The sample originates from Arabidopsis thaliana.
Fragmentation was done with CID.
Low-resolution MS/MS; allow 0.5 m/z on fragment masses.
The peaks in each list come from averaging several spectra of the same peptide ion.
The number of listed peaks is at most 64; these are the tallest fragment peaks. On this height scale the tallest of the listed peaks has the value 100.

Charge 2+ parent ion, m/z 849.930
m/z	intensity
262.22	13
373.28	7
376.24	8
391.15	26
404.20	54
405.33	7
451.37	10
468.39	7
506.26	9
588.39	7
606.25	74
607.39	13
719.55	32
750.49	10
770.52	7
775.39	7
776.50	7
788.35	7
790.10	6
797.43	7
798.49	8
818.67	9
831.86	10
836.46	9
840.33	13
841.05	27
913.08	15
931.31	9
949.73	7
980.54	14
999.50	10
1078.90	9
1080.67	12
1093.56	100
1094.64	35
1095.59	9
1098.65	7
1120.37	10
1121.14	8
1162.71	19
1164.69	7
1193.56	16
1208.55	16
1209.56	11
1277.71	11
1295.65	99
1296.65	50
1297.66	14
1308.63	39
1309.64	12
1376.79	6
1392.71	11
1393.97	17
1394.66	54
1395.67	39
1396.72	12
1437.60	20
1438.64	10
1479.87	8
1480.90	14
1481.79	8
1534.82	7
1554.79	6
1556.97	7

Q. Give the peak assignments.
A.
262.22	y2
391.15	y3
506.26	y4
750.49	y6
980.54	y8
1093.56	y9
1208.55	y10
1295.65	y11
404.20	b1
606.25	b3
719.55	b4
949.73	b6
1080.67	b7
1193.56	b8
1308.63	b9
1437.60	b10
373.28	y3-H2O
588.39	b3-H2O
376.24	a1
841.05	precursor-H2O++
405.33	b1 iso1
607.39	b3 iso1
1094.64	y9 iso1
1209.56	y10 iso1
1296.65	y11 iso1
1309.64	b9 iso1
1438.64	b10 iso1

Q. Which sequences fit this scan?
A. [iTRAQ8plex]-VSDLETMLDESR (near certain)

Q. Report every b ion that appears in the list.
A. b1, b3, b4, b6, b7, b8, b9 and b10.